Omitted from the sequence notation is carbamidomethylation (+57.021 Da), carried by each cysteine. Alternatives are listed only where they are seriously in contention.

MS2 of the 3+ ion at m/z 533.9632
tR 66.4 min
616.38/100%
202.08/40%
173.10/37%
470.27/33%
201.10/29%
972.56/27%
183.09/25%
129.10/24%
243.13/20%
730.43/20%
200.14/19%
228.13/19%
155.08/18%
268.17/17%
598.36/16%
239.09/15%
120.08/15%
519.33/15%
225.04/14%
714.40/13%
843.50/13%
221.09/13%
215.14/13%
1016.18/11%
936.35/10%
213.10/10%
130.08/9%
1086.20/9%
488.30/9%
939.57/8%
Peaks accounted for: 120.08 (imm F); 129.10 (y1-H2O); 130.08 (y1-NH3); 519.33 (y4); 616.38 (y5); 730.43 (y6); 843.50 (y7); 972.56 (y8)
Candidates: {"EAISNLELNPPFKK": "90%"}
Mods: none; Share of listed intensity explained: 36%; Bonds covered: 5 of 13; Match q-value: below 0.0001; Protein's organism: Streptococcus pneumoniae; Neutral mass: 1598.868 Da

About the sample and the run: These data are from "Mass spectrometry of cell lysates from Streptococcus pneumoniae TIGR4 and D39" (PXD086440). Species in the dataset: Streptococcus pneumoniae TIGR4 and Streptococcus pneumoniae D39. Sample conditions: strain: TIGR4; genotype: wild type; material: cell lysate; extract: size-exclusion fractions 4-5, >10 kDa, SDS-PAGE band. Digestion was done with trypsin. Tandem mass spectra were obtained on Q Exactive HF.